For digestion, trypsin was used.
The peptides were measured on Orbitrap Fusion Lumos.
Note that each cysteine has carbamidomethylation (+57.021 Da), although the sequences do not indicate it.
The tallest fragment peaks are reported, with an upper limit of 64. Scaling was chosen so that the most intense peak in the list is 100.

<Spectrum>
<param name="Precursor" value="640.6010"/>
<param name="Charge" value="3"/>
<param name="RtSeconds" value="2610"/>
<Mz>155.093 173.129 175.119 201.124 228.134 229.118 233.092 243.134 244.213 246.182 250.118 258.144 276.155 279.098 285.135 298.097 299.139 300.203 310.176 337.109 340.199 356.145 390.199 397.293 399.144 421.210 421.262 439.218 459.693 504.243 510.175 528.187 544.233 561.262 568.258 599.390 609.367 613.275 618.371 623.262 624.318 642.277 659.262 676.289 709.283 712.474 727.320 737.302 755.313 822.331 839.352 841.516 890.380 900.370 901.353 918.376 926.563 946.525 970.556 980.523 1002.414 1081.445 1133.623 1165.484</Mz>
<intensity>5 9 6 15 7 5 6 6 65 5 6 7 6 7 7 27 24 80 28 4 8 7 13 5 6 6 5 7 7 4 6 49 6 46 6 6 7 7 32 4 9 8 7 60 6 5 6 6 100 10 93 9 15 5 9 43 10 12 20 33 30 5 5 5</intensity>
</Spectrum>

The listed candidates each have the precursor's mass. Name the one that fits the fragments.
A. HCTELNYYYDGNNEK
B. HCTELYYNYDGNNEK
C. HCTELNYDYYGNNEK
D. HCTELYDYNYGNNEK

Answer: A
The b and y ion matches total 15 for A, 10 for B, 12 for C and 7 for D.

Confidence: 99%
Labelled peaks:
228.134	LN internal
243.134	EL internal
258.144	y2-H2O
276.155	y2
279.098	YD internal
298.097	b2
390.199	y3
399.144	b3
459.693	b7++
504.243	y4
510.175	b4-H2O
528.187	b4
544.233	y5-NH3
561.262	y5
623.262	b5-H2O
659.262	y6-NH3
676.289	y6
727.320	a6
737.302	b6-H2O
755.313	b6
822.331	y7-NH3
839.352	y7
890.380	a7
900.370	b7-H2O
901.353	b7-NH3
918.376	b7
1002.414	y8
1081.445	b8
1165.484	y9